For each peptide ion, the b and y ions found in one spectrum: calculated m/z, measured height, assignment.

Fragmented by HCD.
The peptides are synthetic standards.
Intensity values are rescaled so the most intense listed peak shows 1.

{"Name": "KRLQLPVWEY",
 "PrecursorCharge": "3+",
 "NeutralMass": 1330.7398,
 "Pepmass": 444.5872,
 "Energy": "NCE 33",
 "m_z": [182.081,320.219,368.745,418.279,511.319,526.346,575.840,639.430,835.551,1021.631],
 "relInt": [1.000,0.052,0.239,0.206,0.116,0.076,0.206,0.274,0.375,0.131],
 "annotation": ["y1+","b5++","b6++","b7++","b8++","b4+","b9++","b5+","b7+","b8+"]}

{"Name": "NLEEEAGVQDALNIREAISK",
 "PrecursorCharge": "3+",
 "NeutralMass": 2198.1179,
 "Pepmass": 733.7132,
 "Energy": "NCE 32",
 "m_z": [147.113,228.134,234.145,357.177,486.219,557.833,615.346,679.375,703.410,728.910,757.420,792.939,816.494,857.460,921.981,930.537,986.503,1043.621,1114.658,1229.685,1357.743],
 "relInt": [0.411,1.000,0.592,0.557,0.104,0.108,0.093,0.504,0.098,0.149,0.741,0.675,0.125,0.523,0.788,0.242,0.986,0.138,0.254,0.321,0.112],
 "annotation": ["y1+","b2+","y2+","b3+","b4+","y10++","y11++","y12++","y6+","y13++","y14++","y15++","y7+","y16++","y17++","y8+","y18++","y9+","y10+","y11+","y12+"]}

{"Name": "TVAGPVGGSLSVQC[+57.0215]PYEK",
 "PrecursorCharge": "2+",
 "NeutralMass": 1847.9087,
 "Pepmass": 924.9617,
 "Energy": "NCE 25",
 "m_z": [147.113,201.123,272.160,276.155,329.182,426.235,439.219,525.303,536.271,582.325,639.346,696.302,712.348,726.378,760.874,789.385,824.361,824.904,839.462,874.438,923.429,926.494,1010.461,1025.563,1123.545,1153.621,1210.577,1267.599,1313.652,1324.620,1423.689,1520.741,1577.763,1648.800,1702.811],
 "relInt": [0.073,0.203,0.094,0.044,0.128,0.024,0.043,0.151,0.541,0.065,0.086,0.337,0.011,0.071,0.765,0.839,0.303,1.000,0.060,0.017,0.166,0.049,0.438,0.036,0.187,0.058,0.154,0.345,0.095,0.735,0.070,0.177,0.094,0.098,0.016],
 "annotation": ["y1+","b2+","b3+","y2+","b4+","b5+","y3+","b6+","y4+","b7+","b8+","y5+","y13++","b9+","y14++","y15++","y6+","y16++","b10+","y17++","y7+","b11+","y8+","b12+","y9+","b13+","y10+","y11+","b14+","y12+","y13+","y14+","y15+","y16+","b17+"]}

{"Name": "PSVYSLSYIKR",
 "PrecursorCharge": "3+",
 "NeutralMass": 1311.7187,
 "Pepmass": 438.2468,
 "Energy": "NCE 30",
 "m_z": [175.119,185.092,208.653,284.160,290.184,303.214,333.700,390.242,416.298,433.758,447.224,515.290,534.256,564.824,579.361,608.340,647.340,666.393,734.372,779.477,866.509,1029.573],
 "relInt": [0.325,0.216,0.045,0.121,0.152,0.267,0.204,0.103,0.482,0.184,0.071,0.423,0.143,0.112,0.526,0.235,0.030,1.000,0.020,0.249,0.499,0.332],
 "annotation": ["y1+","b2+","y3++","b3+","y4++","y2+","y5++","y6++","y3+","y7++","b4+","y8++","b5+","y9++","y4+","y10++","b6+","y5+","b7+","y6+","y7+","y8+"]}

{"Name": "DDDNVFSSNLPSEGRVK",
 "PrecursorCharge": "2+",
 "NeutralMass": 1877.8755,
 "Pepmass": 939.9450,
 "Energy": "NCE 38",
 "m_z": [147.113,231.061,246.181,346.088,402.282,459.304,460.131,559.199,588.346,660.849,675.378,706.268,710.383,767.405,772.431,793.300,885.515,999.558,1086.590,1107.459,1173.622,1320.691,1419.759],
 "relInt": [0.021,0.304,0.008,0.293,0.020,0.267,0.458,0.347,0.046,0.007,0.082,0.035,0.006,0.007,1.000,0.016,0.166,0.153,0.267,0.009,0.502,0.554,0.033],
 "annotation": ["y1+","b2+","y2+","b3+","y3+","y4+","b4+","b5+","y5+","y12++","y6+","b6+","y13++","y14++","y7+","b7+","y8+","y9+","y10+","b10+","y11+","y12+","y13+"]}

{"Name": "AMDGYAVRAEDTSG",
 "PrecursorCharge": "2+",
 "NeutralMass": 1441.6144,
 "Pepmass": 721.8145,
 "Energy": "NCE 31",
 "m_z": [163.071,203.085,264.119,318.112,375.133,538.197,640.782,708.302,735.327,834.395,864.403,905.432,935.440,1064.483,1068.496,1125.517,1179.510,1240.544,1280.558],
 "relInt": [0.445,0.425,0.069,0.220,0.175,0.076,0.036,0.036,0.443,0.384,0.167,1.000,0.060,0.199,0.250,0.457,0.316,0.940,0.162],
 "annotation": ["y2+","b2+","y3+","b3+","b4+","b5+","b12++","b7+","y7+","y8+","b8+","y9+","b9+","b10+","y10+","y11+","b11+","y12+","b12+"]}

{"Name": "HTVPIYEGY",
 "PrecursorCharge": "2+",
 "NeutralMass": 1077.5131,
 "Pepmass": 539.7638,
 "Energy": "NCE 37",
 "m_z": [182.081,338.182,368.145,435.235,548.319,711.382,741.345,840.414,840.425,897.446],
 "relInt": [1.000,0.424,0.012,0.065,0.488,0.126,0.026,0.024,0.024,0.014],
 "annotation": ["y1+","b3+","y3+","b4+","b5+","b6+","y6+","y7+","b7+","b8+"]}

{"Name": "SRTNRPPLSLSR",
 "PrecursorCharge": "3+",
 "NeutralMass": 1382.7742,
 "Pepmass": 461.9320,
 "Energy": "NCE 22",
 "m_z": [175.119,244.140,308.170,385.232,462.267,505.281,561.823,570.828,605.339,615.332,672.404,769.457],
 "relInt": [0.001,0.001,0.006,0.003,1.000,0.001,0.002,0.003,0.003,0.001,0.001,0.002],
 "annotation": ["y1+","b2+","b5++","y7++","y4+","b9++","b10++","y10++","b11++","b5+","y6+","y7+"]}

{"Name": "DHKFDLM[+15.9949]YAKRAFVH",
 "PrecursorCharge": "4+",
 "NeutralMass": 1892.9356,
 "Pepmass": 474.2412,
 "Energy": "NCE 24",
 "m_z": [156.077,253.093,322.145,331.187,378.687,380.199,414.746,417.894,452.205,456.236,496.277,505.259,528.257,547.957,569.795,580.296,593.643,626.337,643.283,757.385],
 "relInt": [1.000,0.111,0.183,0.053,0.161,0.151,0.192,0.507,0.156,0.138,0.755,0.242,0.097,0.812,0.557,0.349,0.123,0.103,0.148,0.056],
 "annotation": ["y1+","b2+","b5++","y8+++","b6++","y9+++","y7++","y10+++","b7++","y11+++","y8++","y12+++","b4+","y13+++","y9++","b14+++","y14+++","y10++","b5+","y12++"]}

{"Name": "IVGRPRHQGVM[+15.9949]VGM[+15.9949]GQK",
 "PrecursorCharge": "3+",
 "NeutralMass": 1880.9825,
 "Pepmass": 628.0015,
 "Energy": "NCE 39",
 "m_z": [147.113,213.160,270.181,275.171,332.193,340.222,408.751,426.282,472.780,479.228,501.291,536.250,550.825,624.343,673.877,679.436,702.388],
 "relInt": [1.000,0.211,0.036,0.115,0.373,0.123,0.171,0.375,0.099,0.039,0.151,0.053,0.414,0.729,0.108,0.185,0.775],
 "annotation": ["y1+","b2+","b3+","y2+","y3+","b6++","b7++","b4+","b8++","y4+","b9++","y5+","b10++","b11++","b12++","b6+","b13++"]}

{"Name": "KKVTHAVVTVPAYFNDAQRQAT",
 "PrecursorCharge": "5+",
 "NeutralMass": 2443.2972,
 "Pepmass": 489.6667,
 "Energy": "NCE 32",
 "m_z": [120.066,129.102,191.103,257.197,297.690,302.164,319.161,333.208,337.683,355.226,356.266,382.742,387.577,411.256,432.277,465.610,475.262,482.801,525.752,532.335,580.861,594.372,603.321,616.380,665.409,674.358,691.328,697.911,764.478,789.385,863.546,903.428,964.594,1050.496,1063.662,1213.560,1231.752],
 "relInt": [0.508,0.230,0.064,0.020,0.013,0.022,0.019,0.169,0.013,0.008,0.025,0.485,0.010,0.030,0.472,0.011,0.353,1.000,0.013,0.856,0.080,0.054,0.774,0.423,0.079,0.161,0.085,0.209,0.087,0.060,0.052,0.103,0.055,0.058,0.066,0.032,0.015],
 "annotation": ["y1+","b2++","y2+","b2+","b5++","y5++","y3+","b6++","y6++","b10+++","b3+","b7++","b11+++","b12+++","b8++","b13+++","y4+","b9++","y9++","b10++","b11++","b5+","y5+","b12++","b6+","y6+","y12++","b13++","b7+","y7+","b8+","y8+","b9+","y9+","b10+","y10+","b12+"]}